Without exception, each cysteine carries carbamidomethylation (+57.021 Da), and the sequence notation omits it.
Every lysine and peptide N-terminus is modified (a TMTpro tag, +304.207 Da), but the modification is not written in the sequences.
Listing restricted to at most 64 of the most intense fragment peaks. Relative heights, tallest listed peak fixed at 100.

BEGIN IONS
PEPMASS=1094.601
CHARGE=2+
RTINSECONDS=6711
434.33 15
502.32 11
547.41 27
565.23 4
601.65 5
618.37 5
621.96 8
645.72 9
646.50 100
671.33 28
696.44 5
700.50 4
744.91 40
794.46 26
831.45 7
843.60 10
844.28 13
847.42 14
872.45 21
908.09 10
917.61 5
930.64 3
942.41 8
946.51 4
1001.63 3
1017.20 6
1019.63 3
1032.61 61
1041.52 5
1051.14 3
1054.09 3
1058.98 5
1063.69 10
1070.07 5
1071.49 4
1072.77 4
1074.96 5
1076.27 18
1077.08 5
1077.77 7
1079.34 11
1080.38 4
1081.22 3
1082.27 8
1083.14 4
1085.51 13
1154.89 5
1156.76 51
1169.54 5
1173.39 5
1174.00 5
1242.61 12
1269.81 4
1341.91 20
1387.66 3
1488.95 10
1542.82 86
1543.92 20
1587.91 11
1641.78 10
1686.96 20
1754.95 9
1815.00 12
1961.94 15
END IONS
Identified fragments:
| m/z | ion |
|---|---|
| 646.50 | b3 |
| 1542.82 | y15 |
| 1032.61 | b7 |
| 1156.76 | y11 |
| 547.41 | b2 |
| 1341.91 | b10 |
| 1543.92 | y15 isotope |
| 1686.96 | b13 |
| 434.33 | b1 |
| 847.42 | y8 |
| 1085.51 | prec-H2O 2+ |
| 1815.00 | b15 |
| 1242.61 | b9 |
| 1587.91 | b12 |
| 502.32 | y5 |
| 1488.95 | b11 |
| 1641.78 | y16 |
| 1754.95 | y17 |
| 618.37 | a3 |
| 917.61 | b6 |
| 700.50 | y7 |
| 946.51 | y9 |
Assignment: ELVPSSDPIVFVVGAFAH, almost certain, 99%
Elemental formula: C97[13C]7H159N21[15N]2O28; Protein match: Ribosomal RNA small subunit methyltransferase NEP1 (EMG1, Q92979); Species: Homo sapiens; Residues whose order the peaks leave open: P4-S6, P8-I9, G14-A15, F16-H18

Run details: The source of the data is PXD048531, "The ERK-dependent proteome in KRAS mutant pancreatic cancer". Taxonomy: Homo sapiens. Recorded for this sample: material: cultured cells; health: pancreatic ductal adenocarcinoma (KRAS mutant); extract: total peptides (global proteome); multiplexed conditions: SCH772984 1 uM vs vehicle (DMSO), 1 h and 24 h; fraction: 15. Digestion protease: trypsin. How were the spectra acquired? On Orbitrap Fusion Lumos, using CID. The fragment scans are low resolution (about ±0.5 m/z).